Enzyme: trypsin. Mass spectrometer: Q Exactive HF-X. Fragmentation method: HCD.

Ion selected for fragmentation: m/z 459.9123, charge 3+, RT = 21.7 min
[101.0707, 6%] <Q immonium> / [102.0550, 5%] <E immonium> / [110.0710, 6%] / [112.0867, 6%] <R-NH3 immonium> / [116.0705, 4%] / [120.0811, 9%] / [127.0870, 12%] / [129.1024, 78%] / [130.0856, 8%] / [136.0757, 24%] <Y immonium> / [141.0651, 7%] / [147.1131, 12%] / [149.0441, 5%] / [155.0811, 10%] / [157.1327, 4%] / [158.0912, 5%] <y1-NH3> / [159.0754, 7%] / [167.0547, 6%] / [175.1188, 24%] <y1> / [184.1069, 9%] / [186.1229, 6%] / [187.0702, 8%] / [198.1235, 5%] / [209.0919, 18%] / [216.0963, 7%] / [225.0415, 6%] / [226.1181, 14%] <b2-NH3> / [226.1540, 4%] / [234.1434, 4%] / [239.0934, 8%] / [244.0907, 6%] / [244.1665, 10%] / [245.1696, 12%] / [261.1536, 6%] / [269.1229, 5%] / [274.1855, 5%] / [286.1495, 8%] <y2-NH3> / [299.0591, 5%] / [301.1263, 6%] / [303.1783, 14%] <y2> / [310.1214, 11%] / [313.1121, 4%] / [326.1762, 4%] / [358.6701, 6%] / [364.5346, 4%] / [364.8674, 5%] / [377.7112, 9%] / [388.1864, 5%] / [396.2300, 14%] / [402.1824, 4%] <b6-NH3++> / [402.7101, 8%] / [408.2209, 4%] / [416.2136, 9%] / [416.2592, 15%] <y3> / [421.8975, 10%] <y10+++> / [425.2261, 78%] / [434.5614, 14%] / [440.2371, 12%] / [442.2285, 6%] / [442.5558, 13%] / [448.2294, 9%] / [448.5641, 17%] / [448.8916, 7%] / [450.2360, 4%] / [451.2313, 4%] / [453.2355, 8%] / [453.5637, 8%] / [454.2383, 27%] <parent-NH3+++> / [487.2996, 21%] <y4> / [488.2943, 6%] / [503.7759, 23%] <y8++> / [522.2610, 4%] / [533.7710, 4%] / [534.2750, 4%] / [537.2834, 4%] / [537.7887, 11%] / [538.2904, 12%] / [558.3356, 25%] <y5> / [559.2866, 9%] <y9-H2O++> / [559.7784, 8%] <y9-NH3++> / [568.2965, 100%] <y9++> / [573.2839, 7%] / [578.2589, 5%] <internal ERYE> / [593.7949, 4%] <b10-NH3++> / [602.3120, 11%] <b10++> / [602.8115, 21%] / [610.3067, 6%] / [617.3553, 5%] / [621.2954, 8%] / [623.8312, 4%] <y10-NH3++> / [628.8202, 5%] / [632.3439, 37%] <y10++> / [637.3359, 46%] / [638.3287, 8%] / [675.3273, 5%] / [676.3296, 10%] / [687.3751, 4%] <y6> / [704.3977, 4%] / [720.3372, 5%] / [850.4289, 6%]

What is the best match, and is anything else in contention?
* NKERYEAAIQR (confidence 99%)